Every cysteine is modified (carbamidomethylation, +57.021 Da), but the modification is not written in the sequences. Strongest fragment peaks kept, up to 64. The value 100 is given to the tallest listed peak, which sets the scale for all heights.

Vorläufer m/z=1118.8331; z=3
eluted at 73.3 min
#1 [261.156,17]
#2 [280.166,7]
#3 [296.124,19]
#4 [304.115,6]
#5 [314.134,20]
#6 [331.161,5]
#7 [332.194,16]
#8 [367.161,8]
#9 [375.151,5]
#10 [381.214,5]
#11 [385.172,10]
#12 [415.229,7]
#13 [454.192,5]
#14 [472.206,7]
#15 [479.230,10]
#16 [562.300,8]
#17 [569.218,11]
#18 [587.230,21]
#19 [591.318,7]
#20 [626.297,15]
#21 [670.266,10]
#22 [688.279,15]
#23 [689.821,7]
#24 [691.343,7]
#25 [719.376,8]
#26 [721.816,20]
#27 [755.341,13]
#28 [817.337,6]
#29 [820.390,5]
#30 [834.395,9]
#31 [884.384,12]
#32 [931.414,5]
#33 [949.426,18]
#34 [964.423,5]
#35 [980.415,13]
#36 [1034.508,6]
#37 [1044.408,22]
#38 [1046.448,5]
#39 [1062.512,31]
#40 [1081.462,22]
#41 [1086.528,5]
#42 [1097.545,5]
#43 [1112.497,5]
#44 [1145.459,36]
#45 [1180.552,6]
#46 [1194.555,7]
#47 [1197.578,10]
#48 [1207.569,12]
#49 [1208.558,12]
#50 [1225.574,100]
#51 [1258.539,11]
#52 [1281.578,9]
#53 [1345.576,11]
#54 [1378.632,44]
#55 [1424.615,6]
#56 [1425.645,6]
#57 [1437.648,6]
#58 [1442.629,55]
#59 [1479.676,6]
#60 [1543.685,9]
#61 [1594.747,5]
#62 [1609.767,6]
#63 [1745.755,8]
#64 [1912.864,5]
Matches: {"KSDLFQDDLYPDTASDTPSLTCEEFM[Oxidation]AGGK": "90%"}
Chemical formula: C143H216N34O55S2
Monoisotopic mass: 3353.4592 Da
Mass error: +5.5 ppm
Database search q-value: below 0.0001
From protein: Coronin (DPMN_178952, A0A9D4EDQ1)
Residues: 353-382
Organism: Dreissena polymorpha
Order not fixed by the main ion series: K1-D3, L4-F5, P11-D12, T13-A14, S15-D16, G28-K30
Peak annotations:
mz,ion
261.156,y3
304.115,internal-SDT
314.134,b3-NH3
331.161,b3
332.194,y4
375.151,internal-DTAS
385.172,internal-PDTA
415.229,y5-CH4SO
472.206,internal-QDDL
479.230,y5
562.300,y6-CH4SO
587.230,internal-PDTASD
591.318,b5
626.297,y6
689.821,y13-CH4SO^2+
691.343,y7-CH4SO
719.376,b6
721.816,y13^2+
755.341,y7
820.390,y8-CH4SO
834.395,b7
884.384,y8
931.414,b8-H2O
949.426,b8
980.415,y9-CH4SO
1044.408,y9
1062.512,b9
1081.462,y10-CH4SO
1145.459,y10
1197.578,a10
1207.569,b10-H2O
1208.558,b10-NH3
1225.574,b10
1258.539,y11
1281.578,y12-CH4SO
1345.576,y12
1378.632,y13-CH4SO
1424.615,y13-H2O
1437.648,b12
1442.629,y13
1479.676,y14-CH4SO
1543.685,y14
1745.755,y16
1912.864,b17

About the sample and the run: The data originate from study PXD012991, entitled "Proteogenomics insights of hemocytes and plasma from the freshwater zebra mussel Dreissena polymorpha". Organism of origin: Dreissena polymorpha. Cleavage enzyme: trypsin. Instrument = Q Exactive.